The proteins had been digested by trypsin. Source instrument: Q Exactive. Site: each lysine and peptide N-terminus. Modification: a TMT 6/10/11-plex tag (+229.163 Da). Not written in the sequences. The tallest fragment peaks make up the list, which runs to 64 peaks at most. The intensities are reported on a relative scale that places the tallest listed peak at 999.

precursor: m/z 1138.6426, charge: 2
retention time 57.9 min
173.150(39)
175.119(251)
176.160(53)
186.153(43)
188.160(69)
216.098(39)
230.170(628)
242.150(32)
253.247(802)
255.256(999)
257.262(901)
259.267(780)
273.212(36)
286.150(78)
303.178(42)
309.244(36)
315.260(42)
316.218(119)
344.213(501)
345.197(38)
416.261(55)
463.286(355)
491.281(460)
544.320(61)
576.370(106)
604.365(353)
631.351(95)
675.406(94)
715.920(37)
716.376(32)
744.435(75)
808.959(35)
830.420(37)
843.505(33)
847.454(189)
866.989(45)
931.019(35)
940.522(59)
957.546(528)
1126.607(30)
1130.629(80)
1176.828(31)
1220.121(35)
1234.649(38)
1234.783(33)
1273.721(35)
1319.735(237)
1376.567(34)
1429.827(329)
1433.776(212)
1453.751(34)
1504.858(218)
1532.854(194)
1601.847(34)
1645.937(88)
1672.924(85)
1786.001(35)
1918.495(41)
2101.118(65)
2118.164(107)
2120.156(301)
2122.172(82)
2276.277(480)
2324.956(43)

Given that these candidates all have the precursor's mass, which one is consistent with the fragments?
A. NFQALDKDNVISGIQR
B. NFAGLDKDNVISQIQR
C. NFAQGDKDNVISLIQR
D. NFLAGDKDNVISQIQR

Answer: D

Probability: 0.99
Peaks accounted for: y1 = 175.12 | SQ internal = 216.10 | cleaved tag = 230.17 | QI internal = 242.15 | y2-NH3 = 286.15 | y2 = 303.18 | a1 = 316.22 | b1 = 344.21 | y3 = 416.26 | a2 = 463.29 | b2 = 491.28 | y4 = 544.32 | a3 = 576.37 | b3 = 604.37 | y5 = 631.35 | b4 = 675.41 | y6 = 744.44 | b6-NH3 = 830.42 | y7 = 843.51 | b6 = 847.45 | b12(2+) = 866.99 | b13(2+) = 931.02 | y8-NH3 = 940.52 | y8 = 957.55 | b8 = 1319.74 | y10 = 1429.83 | b9 = 1433.78 | a10 = 1504.86 | b10 = 1532.85 | b11 = 1645.94 | y13 = 1672.92 | y14 = 1786.00 | prec = 2276.28